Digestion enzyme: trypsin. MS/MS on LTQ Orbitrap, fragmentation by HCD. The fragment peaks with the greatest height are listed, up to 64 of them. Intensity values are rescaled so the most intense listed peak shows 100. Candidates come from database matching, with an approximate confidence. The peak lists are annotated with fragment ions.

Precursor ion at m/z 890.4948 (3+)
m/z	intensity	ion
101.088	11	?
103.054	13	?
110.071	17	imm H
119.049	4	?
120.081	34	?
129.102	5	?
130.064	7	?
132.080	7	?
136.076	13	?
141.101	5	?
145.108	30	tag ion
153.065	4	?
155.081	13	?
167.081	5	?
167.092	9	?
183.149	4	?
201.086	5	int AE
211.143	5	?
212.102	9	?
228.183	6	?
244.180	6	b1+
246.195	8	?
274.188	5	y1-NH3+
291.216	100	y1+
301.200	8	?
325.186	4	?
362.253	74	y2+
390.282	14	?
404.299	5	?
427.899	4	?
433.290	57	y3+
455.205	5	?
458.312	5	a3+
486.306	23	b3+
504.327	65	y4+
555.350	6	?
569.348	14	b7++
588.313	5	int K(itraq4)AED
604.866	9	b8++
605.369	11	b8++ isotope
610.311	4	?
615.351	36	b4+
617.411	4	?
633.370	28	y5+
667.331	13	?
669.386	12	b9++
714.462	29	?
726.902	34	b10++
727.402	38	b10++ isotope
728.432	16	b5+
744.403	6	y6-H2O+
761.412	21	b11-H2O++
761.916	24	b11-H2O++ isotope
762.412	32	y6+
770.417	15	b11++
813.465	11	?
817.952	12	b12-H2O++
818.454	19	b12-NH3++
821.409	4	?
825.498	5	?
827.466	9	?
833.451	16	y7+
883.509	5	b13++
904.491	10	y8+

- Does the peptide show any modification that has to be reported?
  Yes, the peptide carries an iTRAQ 4-plex tag on the N-terminus, an iTRAQ 4-plex tag on K7 and an iTRAQ 4-plex tag on K21.

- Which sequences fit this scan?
  1. (itraq4)-VLEELHK(itraq4)AEDSLLAAEEAAAK(itraq4)	99%

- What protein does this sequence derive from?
  Isoform 6 of Tropomyosin alpha-1 chain (TPM1, P09493-6), residues 60 to 80.

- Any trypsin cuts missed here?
  1 (after K7).

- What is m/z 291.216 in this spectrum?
  That's y1+ at m/z 291.216, in other words the last residue (K), charge 1+.